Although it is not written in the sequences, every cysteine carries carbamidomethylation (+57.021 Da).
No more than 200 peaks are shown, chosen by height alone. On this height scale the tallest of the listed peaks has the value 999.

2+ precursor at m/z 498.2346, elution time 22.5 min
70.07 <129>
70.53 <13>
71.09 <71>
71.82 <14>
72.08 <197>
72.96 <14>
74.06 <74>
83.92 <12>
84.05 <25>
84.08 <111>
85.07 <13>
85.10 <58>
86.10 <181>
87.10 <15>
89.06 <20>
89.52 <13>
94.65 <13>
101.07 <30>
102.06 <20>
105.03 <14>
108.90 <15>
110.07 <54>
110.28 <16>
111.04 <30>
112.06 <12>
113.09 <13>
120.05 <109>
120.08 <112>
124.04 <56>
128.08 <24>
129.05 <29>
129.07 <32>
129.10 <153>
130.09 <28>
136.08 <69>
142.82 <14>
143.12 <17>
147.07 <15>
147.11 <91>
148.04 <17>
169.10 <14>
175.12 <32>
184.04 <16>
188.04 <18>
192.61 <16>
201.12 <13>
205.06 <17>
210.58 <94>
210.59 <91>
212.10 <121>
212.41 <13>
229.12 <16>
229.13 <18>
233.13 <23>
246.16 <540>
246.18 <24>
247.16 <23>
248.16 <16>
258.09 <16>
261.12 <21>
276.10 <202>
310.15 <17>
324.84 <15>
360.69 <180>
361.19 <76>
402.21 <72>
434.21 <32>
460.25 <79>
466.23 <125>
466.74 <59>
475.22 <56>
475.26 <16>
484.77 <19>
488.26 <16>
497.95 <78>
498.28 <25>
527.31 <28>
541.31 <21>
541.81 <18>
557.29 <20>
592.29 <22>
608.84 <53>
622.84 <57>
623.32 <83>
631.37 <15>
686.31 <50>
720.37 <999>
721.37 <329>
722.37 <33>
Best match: AGM(+15.99)PYVDAR [0.99]
Formula: C42H66N12O14S
Calculated monoisotopic mass: 994.4542 Da
Precursor mass error: +0.4 ppm
Bonds covered: 6 of 8
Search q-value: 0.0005
From protein: Small ribosomal subunit protein uS2 (rpsB, Q0KA16)
Protein's organism: Cupriavidus necator
Neutral mass: 994.455 Da
Order not shown by the fragments: A1-G2, V6-D7
Fragment matches: 70.07 -> imm(P), 72.08 -> imm(V), 101.07 -> a2+, 129.07 -> b2+, 136.08 -> imm(Y), 175.12 -> y1+, 205.06 -> int(GM(+15.99)), 212.10 -> b3-CH4SO+, 229.13 -> y2-NH3+, 233.13 -> int(PY-CO), 246.16 -> y2+, 247.16 -> y2+ M+1, 258.09 -> b3-H2O+, 261.12 -> int(PY), 276.10 -> b3+, 360.69 -> y6++, 361.19 -> y6++ M+1, 402.21 -> y7-CH4SO++, 434.21 -> y7++, 460.25 -> y4+, 466.23 -> prec-CH4SO++, 466.74 -> prec-CH4SO++ M+1, 475.22 -> int(PYVD), 623.32 -> y5+, 686.31 -> b7-CH4SO+, 720.37 -> y6+, 721.37 -> y6+ M+1, 722.37 -> y6+ M+2

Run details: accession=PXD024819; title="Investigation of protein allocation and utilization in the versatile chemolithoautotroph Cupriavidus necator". Origin (species): Cupriavidus necator H16. Sample details: strain: H16 (DSM 428); genome: GCA_000009285.2; material: whole cells; setting: chemostat steady state; medium: minimal medium, ammonium limitation (fructose carbon source); dilution rate: 0.20 per hour. The proteins had been digested by trypsin. The instrument in this experiment was Q Exactive HF; ions were fragmented by HCD.